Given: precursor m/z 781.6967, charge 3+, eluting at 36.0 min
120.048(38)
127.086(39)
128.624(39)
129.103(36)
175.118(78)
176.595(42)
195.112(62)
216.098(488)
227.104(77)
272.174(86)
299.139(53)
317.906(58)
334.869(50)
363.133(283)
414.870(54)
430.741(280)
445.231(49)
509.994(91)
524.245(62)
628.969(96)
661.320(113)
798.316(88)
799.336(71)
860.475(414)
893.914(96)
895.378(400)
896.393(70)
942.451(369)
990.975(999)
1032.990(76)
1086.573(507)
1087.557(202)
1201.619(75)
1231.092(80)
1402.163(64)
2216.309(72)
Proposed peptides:
1. SQM[+15.9949]PPPAGGTSDDPEPSGPHLPR, probability 0.90
Modifications: oxidation on M3; Molecular formula: C98H151N29O36S; Calculated monoisotopic mass: 2342.0597 Da; Precursor error: +3.6 ppm; Share of listed intensity explained: 65%; Backbone bonds with an ion: 8 of 22; Precursor neutral mass: 2342.068 Da; Stretches of unproven order: S1-Q2, P6-D13, P14-E15, P16-L21
Peak labels: y20(2+) at 990.975 | y10 at 1086.573 | b2 at 216.098 | y8 at 860.475 | y19(2+) at 942.451 | b3 at 363.133 | y8(2+) at 430.741 | y18(2+) at 893.914 | y2 at 272.174 | y1 at 175.118 | internal PE at 227.104 | internal PP at 195.112

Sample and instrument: Origin (species): Homo sapiens. Method used for fragmentation: HCD.